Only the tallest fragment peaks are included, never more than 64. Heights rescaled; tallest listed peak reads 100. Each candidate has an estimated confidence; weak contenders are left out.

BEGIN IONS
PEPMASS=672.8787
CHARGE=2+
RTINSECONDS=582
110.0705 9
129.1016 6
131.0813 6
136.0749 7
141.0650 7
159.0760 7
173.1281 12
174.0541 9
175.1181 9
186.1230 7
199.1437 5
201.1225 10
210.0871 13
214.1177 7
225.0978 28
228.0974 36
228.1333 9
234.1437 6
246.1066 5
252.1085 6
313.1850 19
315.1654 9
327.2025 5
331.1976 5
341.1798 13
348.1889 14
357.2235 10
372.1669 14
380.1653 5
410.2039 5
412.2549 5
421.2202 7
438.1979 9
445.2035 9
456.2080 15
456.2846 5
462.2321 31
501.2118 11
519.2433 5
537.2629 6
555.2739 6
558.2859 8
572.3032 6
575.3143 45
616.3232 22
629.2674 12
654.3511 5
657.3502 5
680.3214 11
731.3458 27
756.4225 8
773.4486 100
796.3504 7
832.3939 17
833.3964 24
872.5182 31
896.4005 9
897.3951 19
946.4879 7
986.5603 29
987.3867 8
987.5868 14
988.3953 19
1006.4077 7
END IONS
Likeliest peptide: GTSLNVVVLNNSK
Estimated probability: 0.99
Could also be: n/a
Modified residues: none
Monoisotopic mass: 1343.7409 Da
Mass error: +1.5 ppm
Intensity explained: 57%
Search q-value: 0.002
Precursor neutral mass: 1343.743 Da
Fragment annotation: 773.4486 y(7)+, 575.3143 y(5)+, 228.0974 b(3)-H2O+, 872.5182 y(8)+, 462.2321 y(4)+, 986.5603 y(9)+, 313.1850 int. NVV, 456.2080 b(5)-NH3+, 348.1889 y(3)+, 341.1798 b(4)-H2O+, 173.1281 int. SL-CO, 201.1225 int. SL, 228.1333 int. LN, 315.1654 int. SLN, 445.2035 y(4)-NH3+, 558.2859 y(5)-NH3+, 756.4225 y(7)-NH3+, 186.1230 int. NV-CO, 141.0650 b(2)-H2O+, 159.0760 b(2)+, 214.1177 int. NV, 234.1437 y(2)+, 555.2739 b(6)-NH3+, 131.0813 a(2)+, 129.1016 y(1)-H2O+, 572.3032 b(6)+, 327.2025 int. LNV, 412.2549 int. NVVV, 199.1437 int. VV, 246.1066 b(3)+, 657.3502 y(6)-NH3+, 654.3511 b(7)-NH3+

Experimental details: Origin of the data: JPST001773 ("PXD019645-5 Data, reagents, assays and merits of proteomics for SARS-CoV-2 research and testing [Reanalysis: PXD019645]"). Deep-scale proteomes of cell line models used in SARS-CoV-2 research (Calu-3, Caco-2, ACE2-transfected A549, Vero E6) and proteome changes upon viral infection of Vero E6 cells, reanalysed here. Cell lysate digested and fractionated offline (about 48 fractions); fractions analysed by LC-MS/MS on an Orbitrap Fusion Lumos, processed with MaxQuant. enzyme=trypsin. Instrument for these spectra: Orbitrap Fusion Lumos.